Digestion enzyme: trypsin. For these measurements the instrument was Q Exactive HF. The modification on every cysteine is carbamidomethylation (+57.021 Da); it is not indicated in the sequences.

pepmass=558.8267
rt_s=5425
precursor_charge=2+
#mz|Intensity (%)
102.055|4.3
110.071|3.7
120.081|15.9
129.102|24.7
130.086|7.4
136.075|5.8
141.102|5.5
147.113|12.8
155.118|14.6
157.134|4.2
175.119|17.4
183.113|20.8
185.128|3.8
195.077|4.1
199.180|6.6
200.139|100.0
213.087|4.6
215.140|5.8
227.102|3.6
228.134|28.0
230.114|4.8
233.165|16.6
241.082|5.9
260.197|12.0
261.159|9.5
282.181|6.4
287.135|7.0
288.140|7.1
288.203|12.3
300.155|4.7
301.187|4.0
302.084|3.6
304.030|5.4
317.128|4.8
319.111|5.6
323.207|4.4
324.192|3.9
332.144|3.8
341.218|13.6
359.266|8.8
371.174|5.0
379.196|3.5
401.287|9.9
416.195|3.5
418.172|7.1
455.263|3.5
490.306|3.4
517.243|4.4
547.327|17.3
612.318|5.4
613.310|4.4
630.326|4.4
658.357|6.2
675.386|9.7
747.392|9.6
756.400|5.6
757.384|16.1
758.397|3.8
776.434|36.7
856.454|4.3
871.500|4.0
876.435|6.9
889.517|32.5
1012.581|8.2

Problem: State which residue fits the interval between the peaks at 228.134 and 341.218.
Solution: The step is 113.084; leucine or isoleucine (L/I) has residue mass 113.084 and matches it.

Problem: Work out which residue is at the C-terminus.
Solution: K, that is, lysine.

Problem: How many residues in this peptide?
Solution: 10 residues.

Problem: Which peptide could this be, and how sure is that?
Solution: NLLTQGMVLK (prob. 0.99)

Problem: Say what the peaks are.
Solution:
y1-18	129.102
y1-17	130.086
y1	147.113
a2	200.139
internal-LT	215.140
b2	228.134
internal-TQ	230.114
y2	260.197
internal-TQG	287.135
internal-GMV	288.140
internal-QGM	317.128
b3-18	323.207
b3-17	324.192
b3	341.218
y3	359.266
internal-QGMV	416.195
internal-TQGM	418.172
y4	490.306
y5	547.327
y6-17	658.357
y6	675.386
y7	776.434
y8-18	871.500
y8	889.517

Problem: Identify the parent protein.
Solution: Leucine--tRNA ligase (leuS, A0AAI8MN13), residues 579 to 588.

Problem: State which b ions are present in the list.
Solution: b2 and b3.

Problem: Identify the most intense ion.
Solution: The peak at m/z 200.139 is assigned to a2, which represents the first 2 residues (NL), charge 1+, minus CO.